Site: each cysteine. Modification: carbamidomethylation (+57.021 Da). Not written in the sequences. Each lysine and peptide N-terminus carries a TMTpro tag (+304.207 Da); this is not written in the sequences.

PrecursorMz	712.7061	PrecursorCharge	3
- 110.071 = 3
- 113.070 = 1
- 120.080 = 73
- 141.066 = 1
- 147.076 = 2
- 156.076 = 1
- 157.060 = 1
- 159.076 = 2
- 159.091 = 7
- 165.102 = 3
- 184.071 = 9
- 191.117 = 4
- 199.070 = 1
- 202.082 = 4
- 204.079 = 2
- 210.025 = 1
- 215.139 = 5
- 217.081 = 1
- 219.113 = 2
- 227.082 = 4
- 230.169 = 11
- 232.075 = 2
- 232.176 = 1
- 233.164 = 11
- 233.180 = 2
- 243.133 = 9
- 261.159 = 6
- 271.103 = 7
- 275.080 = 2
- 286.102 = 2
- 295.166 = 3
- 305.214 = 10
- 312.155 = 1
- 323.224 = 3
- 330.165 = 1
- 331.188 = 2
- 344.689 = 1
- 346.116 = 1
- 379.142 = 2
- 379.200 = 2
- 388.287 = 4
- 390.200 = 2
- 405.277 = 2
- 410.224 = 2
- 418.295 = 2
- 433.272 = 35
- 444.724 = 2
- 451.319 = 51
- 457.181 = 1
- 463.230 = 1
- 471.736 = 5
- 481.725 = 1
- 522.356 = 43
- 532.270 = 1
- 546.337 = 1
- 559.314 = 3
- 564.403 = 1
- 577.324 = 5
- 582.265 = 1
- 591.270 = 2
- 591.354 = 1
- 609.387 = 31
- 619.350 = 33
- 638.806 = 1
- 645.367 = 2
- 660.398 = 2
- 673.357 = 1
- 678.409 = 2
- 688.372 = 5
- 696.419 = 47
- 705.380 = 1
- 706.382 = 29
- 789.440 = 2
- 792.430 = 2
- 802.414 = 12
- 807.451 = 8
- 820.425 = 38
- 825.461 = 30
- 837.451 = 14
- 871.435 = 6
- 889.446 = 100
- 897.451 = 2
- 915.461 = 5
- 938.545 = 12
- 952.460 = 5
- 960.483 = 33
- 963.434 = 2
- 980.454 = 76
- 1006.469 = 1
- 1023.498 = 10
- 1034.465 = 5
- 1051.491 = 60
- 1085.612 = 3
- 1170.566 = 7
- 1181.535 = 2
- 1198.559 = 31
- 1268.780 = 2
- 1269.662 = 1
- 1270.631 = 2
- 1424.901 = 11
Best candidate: QWSNCAFLESSAK - confident, 99%
Molecular formula: C82[13C]14H148N20[15N]4O28S
Monoisotopic mass: 2135.0967 Da
Share of listed intensity explained: 73%
Backbone bonds with an ion: 12 of 12
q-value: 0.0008
Organism: Rattus norvegicus
Observed mass: 2135.096 Da
Order not fixed by the main ion series: none
What each peak is: 120.080: immonium F; 141.066: internal SA-18; 159.076: internal SA; 159.091: immonium W; 184.071: internal SN-18; 191.117: internal AF-28; 199.070: internal ES-18; 202.082: internal SN; 204.079: internal CA-28; 215.139: internal LE-28; 217.081: internal ES; 219.113: internal AF; 232.075: internal CA; 233.164: internal FL-28; 243.133: internal LE; 261.159: internal FL; 275.080: internal NC; 305.214: tag ion; 312.155: internal LES-18; 330.165: internal LES; 346.116: internal NCA; 379.142: internal CAF; 390.200: internal FLE; 405.277: a1; 433.272: b1; 451.319: y1; 522.356: y2; 591.354: a2; 609.387: y3; 619.350: b2; 678.409: y4-18; 688.372: b3-18; 696.419: y4; 706.382: b3; 792.430: a4; 802.414: b4-18; 807.451: y5-18; 820.425: b4; 825.461: y5; 938.545: y6; 952.460: a5; 963.434: b5-17; 980.454: b5; 1023.498: a6; 1034.465: b6-17; 1051.491: b6; 1085.612: y7; 1170.566: a7; 1181.535: b7-17; 1198.559: b7

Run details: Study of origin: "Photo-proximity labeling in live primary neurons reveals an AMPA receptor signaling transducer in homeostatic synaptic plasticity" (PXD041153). The sample comes from Rattus norvegicus. Experimental condition: material: primary neurons. The sample was digested using trypsin. The experiment used Orbitrap Exploris 480 as its mass spectrometer. These are deconvoluted peaks, so an ion of higher charge, the precursor included, can appear at its 1+ m/z.